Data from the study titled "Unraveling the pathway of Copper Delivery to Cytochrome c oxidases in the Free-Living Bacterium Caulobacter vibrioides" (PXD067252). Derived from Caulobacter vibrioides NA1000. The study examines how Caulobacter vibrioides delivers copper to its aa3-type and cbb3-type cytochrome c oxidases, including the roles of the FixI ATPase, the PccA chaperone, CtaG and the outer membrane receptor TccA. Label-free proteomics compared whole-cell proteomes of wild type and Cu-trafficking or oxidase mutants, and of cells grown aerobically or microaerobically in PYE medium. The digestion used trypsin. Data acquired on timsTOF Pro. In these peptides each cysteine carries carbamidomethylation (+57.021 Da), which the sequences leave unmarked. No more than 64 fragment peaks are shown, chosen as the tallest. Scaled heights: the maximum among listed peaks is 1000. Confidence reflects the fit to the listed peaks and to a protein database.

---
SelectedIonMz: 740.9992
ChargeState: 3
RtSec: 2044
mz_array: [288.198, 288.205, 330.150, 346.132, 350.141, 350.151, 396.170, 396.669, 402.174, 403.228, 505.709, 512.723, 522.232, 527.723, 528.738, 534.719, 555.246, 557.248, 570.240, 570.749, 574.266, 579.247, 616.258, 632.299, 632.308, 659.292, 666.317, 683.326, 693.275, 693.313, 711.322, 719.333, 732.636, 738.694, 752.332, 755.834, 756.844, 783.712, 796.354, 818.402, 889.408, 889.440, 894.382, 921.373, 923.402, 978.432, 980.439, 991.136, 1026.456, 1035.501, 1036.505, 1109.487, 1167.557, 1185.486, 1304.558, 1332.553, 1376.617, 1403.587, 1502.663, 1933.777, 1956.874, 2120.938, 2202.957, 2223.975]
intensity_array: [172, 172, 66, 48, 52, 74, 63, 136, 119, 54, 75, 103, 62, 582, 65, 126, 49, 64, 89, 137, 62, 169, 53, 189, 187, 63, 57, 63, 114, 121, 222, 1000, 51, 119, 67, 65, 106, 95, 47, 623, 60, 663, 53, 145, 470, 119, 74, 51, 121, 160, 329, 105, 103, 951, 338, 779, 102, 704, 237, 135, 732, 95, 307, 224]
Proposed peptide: TYHATHPDMMFAVSNDDLR, 99%
Mods: none
Molecular formula: C95H141N27O31S2
Mass error: +1.3 ppm
Bonds covered: 13 of 18
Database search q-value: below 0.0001
Protein: 4-deoxy-L-threo-5-hexosulose-uronate ketol-isomerase (kduI, B8H5V5)
Protein's organism: Caulobacter vibrioides
Observed mass: 2219.976 Da
Order taken from the database: T1-Y2, A4-T5, P7-D8, N15-D16, L18-R19
Marked peaks: 288.21 = y(2); 350.15 = internal MFA; 402.17 = b(3); 403.23 = y(3); 527.72 = b(9) 2+; 574.27 = b(5); 632.30 = y(5); 683.33 = a(6); 693.28 = internal PDMMFA; 693.31 = b(6)-H2O; 711.32 = b(6); 719.33 = y(6); 755.83 = y(13) 2+; 818.40 = y(7); 889.44 = y(8); 923.40 = b(8); 1036.51 = y(9); 1167.56 = y(10); 1185.49 = b(10); 1304.56 = a(11); 1332.55 = b(11); 1403.59 = b(12); 1502.66 = b(13); 1933.78 = b(17); 1956.87 = y(17)